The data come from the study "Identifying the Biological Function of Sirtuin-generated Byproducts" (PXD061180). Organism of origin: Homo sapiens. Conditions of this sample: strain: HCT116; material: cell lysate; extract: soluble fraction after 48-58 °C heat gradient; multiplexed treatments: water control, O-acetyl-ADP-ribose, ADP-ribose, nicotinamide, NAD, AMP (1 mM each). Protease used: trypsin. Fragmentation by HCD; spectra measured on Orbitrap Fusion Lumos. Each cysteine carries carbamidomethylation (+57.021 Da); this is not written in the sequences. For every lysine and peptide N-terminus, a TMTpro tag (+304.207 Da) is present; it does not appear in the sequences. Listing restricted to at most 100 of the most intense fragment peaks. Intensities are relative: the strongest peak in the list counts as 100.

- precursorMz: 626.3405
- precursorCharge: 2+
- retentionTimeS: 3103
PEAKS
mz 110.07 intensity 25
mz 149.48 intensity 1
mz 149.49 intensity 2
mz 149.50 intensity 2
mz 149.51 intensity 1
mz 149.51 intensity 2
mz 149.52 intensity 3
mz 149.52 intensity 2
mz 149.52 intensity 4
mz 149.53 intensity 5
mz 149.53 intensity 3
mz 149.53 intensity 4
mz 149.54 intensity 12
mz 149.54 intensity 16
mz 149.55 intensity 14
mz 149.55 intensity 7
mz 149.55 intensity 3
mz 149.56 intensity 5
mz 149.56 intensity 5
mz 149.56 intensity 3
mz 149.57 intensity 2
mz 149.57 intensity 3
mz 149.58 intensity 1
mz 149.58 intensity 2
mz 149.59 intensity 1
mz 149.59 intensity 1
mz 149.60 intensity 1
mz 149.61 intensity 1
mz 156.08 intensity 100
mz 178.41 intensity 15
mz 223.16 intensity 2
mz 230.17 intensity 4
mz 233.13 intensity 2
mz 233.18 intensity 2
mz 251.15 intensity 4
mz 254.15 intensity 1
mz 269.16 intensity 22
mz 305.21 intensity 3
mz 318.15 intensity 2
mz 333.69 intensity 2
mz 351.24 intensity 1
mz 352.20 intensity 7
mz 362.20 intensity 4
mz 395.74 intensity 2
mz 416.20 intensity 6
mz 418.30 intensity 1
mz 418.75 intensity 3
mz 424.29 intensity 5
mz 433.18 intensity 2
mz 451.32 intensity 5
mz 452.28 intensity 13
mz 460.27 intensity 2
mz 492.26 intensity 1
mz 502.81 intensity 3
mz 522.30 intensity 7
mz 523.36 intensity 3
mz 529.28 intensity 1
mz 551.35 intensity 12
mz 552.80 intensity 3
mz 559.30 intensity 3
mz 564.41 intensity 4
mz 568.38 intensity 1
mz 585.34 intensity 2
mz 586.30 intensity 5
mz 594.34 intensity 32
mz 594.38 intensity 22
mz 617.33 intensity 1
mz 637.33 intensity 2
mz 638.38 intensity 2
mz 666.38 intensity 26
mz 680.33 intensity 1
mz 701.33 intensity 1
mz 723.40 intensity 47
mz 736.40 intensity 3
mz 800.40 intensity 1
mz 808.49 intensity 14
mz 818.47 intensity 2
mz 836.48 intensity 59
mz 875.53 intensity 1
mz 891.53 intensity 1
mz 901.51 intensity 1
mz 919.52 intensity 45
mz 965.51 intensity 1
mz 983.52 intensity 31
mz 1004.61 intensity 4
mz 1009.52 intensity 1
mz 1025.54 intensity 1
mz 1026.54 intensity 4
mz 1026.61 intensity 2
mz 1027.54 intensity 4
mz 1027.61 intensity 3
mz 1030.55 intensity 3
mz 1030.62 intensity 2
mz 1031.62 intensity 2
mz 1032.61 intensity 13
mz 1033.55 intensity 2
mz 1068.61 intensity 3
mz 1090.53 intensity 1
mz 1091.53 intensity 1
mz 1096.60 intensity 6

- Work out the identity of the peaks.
  y1 (156.08), y2 (269.16), y3 (416.20), y4 (529.28), y5 (586.30), y6 (701.33), y7 (800.40), b1 (452.28), b2 (551.35), b3 (666.38), b4 (723.40), b5 (836.48), b6 (983.52), b7 (1096.60), y2-H2O (251.15), y3-CH4SO (352.20), y5-CH4SO (522.30), y6-CH4SO (637.33), y7-CH4SO (736.40), b5-H2O (818.47), b6-CH4SO (919.52), b6-H2O (965.51), b7-CH4SO (1032.61), a1 (424.29), a2 (523.36), a3 (638.38), a5 (808.49), a7 (1068.61), precursor-CH4SO^2 (594.34), precursor-H2O^2 (617.33), internal-GLM(ox) (318.15), internal-DGLM(ox) (433.18), imm. H (110.07), tag ion (305.21)

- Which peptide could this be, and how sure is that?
  FVDGLM(ox)IH (0.99)

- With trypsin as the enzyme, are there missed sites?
  No missed sites.

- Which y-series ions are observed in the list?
  y1, y2, y3, y4, y5, y6 and y7.

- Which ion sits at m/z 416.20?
  m/z 416.20 is assigned as y3, that is, the last 3 residues (MIH), charge 1+.